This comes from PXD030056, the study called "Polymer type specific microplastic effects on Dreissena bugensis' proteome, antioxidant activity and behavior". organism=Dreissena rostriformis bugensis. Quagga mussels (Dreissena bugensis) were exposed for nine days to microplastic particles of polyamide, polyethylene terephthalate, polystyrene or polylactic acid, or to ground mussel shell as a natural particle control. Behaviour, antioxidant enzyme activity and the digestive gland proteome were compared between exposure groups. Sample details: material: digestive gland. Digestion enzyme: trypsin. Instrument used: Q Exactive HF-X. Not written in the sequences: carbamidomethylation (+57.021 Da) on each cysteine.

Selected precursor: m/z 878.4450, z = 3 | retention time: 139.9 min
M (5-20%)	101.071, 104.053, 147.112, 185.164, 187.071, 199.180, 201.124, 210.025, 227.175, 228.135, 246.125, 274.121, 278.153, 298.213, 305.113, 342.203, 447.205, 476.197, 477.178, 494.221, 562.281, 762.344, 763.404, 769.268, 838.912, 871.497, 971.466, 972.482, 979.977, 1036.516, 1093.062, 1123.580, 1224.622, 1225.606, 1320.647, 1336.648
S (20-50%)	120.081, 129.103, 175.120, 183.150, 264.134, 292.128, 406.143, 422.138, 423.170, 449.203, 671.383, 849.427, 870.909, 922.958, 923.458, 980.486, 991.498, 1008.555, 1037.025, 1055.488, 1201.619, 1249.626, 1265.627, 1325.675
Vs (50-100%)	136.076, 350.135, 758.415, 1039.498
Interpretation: DAYVLLNFGDSITTDHISPAGSIAR
ID confidence: 99%
Next best: none in contention
Modifications: none
Formula: C116H181N31O39
Calculated monoisotopic mass: 2632.3133 Da
Error: -0.0 ppm
Backbone bonds with an ion: 16 of 24
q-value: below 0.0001
What each peak is: 120.081 -> imm F, 136.076 -> imm Y, 175.120 -> y1, 187.071 -> b2, 199.180 -> LL-28 internal, 201.124 -> SI internal, 227.175 -> LL internal, 228.135 -> LN internal, 350.135 -> b3, 449.203 -> b4, 562.281 -> b5, 671.383 -> y7, 758.415 -> y8, 763.404 -> y15(2+), 849.427 -> y17(2+), 871.497 -> y9, 922.958 -> y18(2+), 923.458 -> y18(2+) iso1, 971.466 -> y19-17(2+), 979.977 -> y19(2+), 980.486 -> y19(2+) iso1, 1008.555 -> y10, 1036.516 -> y20(2+), 1037.025 -> y20(2+) iso1, 1093.062 -> y21(2+), 1123.580 -> y11, 1224.622 -> y12, 1325.675 -> y13